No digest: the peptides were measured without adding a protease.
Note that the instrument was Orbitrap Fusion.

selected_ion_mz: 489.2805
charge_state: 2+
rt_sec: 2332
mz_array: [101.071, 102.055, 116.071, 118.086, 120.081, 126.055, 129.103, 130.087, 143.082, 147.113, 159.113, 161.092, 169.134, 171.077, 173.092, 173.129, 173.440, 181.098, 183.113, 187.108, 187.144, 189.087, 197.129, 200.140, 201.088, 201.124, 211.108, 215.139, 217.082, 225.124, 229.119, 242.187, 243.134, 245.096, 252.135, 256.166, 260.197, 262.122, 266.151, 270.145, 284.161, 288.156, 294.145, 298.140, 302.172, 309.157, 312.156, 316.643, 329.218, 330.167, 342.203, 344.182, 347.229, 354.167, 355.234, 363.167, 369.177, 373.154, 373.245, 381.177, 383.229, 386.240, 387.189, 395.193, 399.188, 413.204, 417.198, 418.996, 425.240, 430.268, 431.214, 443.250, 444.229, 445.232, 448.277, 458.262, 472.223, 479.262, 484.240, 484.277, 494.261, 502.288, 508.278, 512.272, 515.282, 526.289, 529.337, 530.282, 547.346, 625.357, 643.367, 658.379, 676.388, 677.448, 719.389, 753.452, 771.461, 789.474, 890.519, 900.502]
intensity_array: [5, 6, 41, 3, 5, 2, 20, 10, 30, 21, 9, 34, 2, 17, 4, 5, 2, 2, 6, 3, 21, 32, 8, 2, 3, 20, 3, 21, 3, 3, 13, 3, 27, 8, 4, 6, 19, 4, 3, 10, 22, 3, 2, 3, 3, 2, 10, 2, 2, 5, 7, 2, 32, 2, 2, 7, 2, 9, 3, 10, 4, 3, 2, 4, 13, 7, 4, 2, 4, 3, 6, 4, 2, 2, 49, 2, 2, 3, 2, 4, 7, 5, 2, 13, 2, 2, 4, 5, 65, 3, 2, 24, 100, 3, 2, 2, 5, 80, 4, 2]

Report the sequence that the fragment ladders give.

Neutral precursor mass: 976.546 Da, from m/z 489.2805 at charge 2+.

y series, C-terminal end first, starting from the mass of water plus a proton (19.018):
y1 147.113: +128.095 = K
y2 260.197: +113.084 = L/I
y3 347.229: +87.032 = S
y4 448.277: +101.048 = T
y5 547.346: +99.069 = V
y6 676.388: +129.042 = E
y7 789.474: +113.086 = L/I
y8 890.519: +101.045 = T
Delta mass, final y ion to intact peptide (MH+): 87.03 = S

Beginning at a proton (1.007), read the b ions from the N-terminus:
b2 189.087: +188.080 = possibly G + M, or S + T
b3 302.172: +113.085 = L/I
b4 431.214: +129.042 = E
b5 530.282: +99.068 = V

The match is STLEVTSLK (calculated mass 976.544 Da). The steps do not tell L from I, so the letters chosen there are not shown by the ladders.

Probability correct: 99%
Assigned peaks: imm(E) at 102.055 | y_1-H2O+ at 129.103 | y_1-NH3+ at 130.087 | y_1+ at 147.113 | a_2+ at 161.092 | b_2-H2O+ at 171.077 | int VT-CO at 173.129 | int VT-H2O at 183.113 | int TL-CO at 187.144 | b_2+ at 189.087 | int TL-H2O at 197.129 | int VT at 201.124 | int EV-H2O at 211.108 | int TL at 215.139 | int LE-H2O at 225.124 | int EV at 229.119 | y_2-H2O+ at 242.187 | int LE at 243.134 | y_2+ at 260.197 | int VTS-H2O at 270.145 | b_3-H2O+ at 284.161 | int VTS at 288.156 | b_3+ at 302.172 | int EVT-H2O at 312.156 | y_3-H2O+ at 329.218 | int EVT at 330.167 | int LEV at 342.203 | int TLE at 344.182 | y_3+ at 347.229 | b_4-H2O+ at 413.204 | int EVTS at 417.198 | y_4-H2O+ at 430.268 | b_4+ at 431.214 | int TLEV at 443.250 | y_4+ at 448.277 | a_5+ at 502.288 | b_5-H2O+ at 512.272 | y_5-H2O+ at 529.337 | b_5+ at 530.282 | y_5+ at 547.346 | y_6-H2O+ at 658.379 | y_6+ at 676.388 | y_7-H2O+ at 771.461 | y_7+ at 789.474 | y_8+ at 890.519